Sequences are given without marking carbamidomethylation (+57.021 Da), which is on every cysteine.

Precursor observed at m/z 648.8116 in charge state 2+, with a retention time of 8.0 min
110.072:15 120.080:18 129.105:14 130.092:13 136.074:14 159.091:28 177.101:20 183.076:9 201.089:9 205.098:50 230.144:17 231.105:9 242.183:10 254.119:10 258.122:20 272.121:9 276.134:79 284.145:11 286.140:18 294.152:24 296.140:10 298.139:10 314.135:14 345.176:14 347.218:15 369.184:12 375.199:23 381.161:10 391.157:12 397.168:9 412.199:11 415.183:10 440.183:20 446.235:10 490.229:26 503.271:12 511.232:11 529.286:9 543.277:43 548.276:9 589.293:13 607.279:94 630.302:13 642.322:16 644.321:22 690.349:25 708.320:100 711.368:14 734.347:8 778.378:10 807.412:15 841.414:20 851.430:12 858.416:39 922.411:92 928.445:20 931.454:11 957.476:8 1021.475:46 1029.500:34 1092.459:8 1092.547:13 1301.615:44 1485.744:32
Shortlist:
1. GFAVDVTPTDM[Oxidation]K: 99%
Modified residues: oxidation on M11 | Formula: C56H89N13O20S | Monoisotopic mass: 1295.6068 Da | Error: +1.5 ppm | Share of listed intensity explained: 57% | Order not shown by the fragments: G1-F2, P8-D10, M11-K12
Labelled peaks:
110.072 15 ?
120.080 18 immonium F
129.105 14 ?
130.092 13 ?
136.074 14 ?
159.091 28 ?
177.101 20 a2
183.076 9 ?
201.089 9 ?
205.098 50 b2
230.144 17 ?
231.105 9 ?
242.183 10 ?
254.119 10 ?
258.122 20 b3-18
272.121 9 ?
276.134 79 b3
284.145 11 ?
286.140 18 int(AVD)
294.152 24 y2
296.140 10 ?
298.139 10 ?
314.135 14 int(PTD)
345.176 14 y3-64
347.218 15 ?
369.184 12 ?
375.199 23 b4
381.161 10 ?
391.157 12 y3-18
397.168 9 ?
412.199 11 ?
415.183 10 int(TPTD)
440.183 20 ?
446.235 10 ?
490.229 26 b5
503.271 12 ?
511.232 11 ?
529.286 9 ?
543.277 43 y5-64
548.276 9 ?
589.293 13 b6
607.279 94 y5
630.302 13 ?
642.322 16 ?
644.321 22 y6-64
690.349 25 b7
708.320 100 y6
711.368 14 ?
734.347 8 ?
778.378 10 ?
807.412 15 ?
841.414 20 ?
851.430 12 ?
858.416 39 y8-64
922.411 92 y8
928.445 20 ?
931.454 11 ?
957.476 8 ?
1021.475 46 y9
1029.500 34 ?
1092.459 8 ?
1092.547 13 ?
1301.615 44 ?
1485.744 32 ?

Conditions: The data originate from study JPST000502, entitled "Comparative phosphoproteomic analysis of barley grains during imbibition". Conditions of this sample: organism: Hordeum vulgare; strain: Golden Promise; material: embryo; extract: phosphopeptide enrichment (HAMMOC, titania). Cleavage enzyme: trypsin. Spectra from TripleTOF 5600.